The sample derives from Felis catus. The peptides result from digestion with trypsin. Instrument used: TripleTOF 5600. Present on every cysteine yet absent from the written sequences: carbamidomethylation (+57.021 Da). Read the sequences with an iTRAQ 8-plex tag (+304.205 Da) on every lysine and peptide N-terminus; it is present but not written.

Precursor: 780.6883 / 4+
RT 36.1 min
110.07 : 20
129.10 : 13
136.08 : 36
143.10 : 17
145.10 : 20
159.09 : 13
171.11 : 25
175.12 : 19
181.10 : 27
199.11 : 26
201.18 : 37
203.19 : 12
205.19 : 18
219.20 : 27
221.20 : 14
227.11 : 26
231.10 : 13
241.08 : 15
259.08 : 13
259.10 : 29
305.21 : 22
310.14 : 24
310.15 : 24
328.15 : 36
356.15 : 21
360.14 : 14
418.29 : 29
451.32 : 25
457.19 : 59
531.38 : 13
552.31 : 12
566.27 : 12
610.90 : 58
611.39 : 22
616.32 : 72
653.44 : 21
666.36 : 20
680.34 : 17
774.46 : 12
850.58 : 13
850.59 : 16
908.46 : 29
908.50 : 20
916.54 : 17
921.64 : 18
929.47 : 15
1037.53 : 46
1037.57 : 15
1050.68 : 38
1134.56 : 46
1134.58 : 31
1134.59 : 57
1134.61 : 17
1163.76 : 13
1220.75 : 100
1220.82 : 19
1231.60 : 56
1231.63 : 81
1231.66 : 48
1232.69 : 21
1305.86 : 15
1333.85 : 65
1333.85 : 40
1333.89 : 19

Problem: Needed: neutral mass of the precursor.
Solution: A neutral mass of 3118.724 Da follows from (m/z − 1.00728) × 4.

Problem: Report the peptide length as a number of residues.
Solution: The peptide has 22 residues.

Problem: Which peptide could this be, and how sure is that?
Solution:
1) LKAELGIPTEEVPPEEINYLTR 0.99

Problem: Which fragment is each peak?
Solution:
136.08	Imm-Y
175.12	y1+
305.21	whole tag
360.14	internal-TEE
418.29	b1+
457.19	internal-PTEE
552.31	y4+
610.90	b6++
616.32	y10++
666.36	y5+
850.59	b2+
921.64	b3+
1037.53	y8+
1050.68	b4+
1134.58	y9+
1163.76	b5+
1231.63	y10+
1333.85	b7+

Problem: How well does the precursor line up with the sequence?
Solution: The calculated m/z is 780.6917, so the error is -4.3 ppm.